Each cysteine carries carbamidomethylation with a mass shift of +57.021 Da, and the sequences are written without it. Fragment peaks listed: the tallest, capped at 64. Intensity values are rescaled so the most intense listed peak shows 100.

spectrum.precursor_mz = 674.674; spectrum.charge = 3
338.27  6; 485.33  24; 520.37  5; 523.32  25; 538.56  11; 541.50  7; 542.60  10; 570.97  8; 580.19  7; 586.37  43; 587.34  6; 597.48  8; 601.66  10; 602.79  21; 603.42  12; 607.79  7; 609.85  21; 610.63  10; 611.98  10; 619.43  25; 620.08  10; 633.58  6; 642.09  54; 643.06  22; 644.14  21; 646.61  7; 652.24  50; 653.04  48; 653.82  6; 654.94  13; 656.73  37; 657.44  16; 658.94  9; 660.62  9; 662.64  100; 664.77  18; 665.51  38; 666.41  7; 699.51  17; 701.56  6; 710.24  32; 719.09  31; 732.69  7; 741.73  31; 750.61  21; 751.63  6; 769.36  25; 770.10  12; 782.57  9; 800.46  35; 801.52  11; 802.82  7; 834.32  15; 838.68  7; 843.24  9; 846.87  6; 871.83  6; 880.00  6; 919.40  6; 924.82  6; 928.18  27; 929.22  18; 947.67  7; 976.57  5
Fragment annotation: y(2) at 338.27, y(3) at 485.33, y(4) at 586.37, y(5) at 699.51, y(6) at 800.46, y(7) at 947.67, y(13)^2 at 750.61, b(5) at 523.32, b(11)^2 at 538.56, b(12)^2 at 611.98, b(13)^2 at 662.64, b(14)^2 at 719.09, b(15)^2 at 769.36, b(16)^2 at 843.24, y(4) M+1 at 587.34, y(6) M+1 at 801.52
Peptide candidates:
* SGHLQPPPSSSFTLTFYR | 99%
Elemental formula: C93H136N24O27
Monoisotopic mass: 2021.0007 Da
Share of listed intensity explained: 34%

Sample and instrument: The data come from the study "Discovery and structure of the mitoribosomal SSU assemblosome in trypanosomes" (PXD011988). This one is from Trypanosoma brucei brucei TREU927. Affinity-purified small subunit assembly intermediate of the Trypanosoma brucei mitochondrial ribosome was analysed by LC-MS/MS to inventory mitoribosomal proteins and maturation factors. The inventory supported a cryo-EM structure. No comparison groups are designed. Experimental condition: strain: TREU927; material: affinity-purified mitoribosomal small subunit assembly intermediate. The protease used was trypsin. Mass spectrometer used: LTQ Orbitrap Elite. Fragment m/z values are accurate only to about 0.5.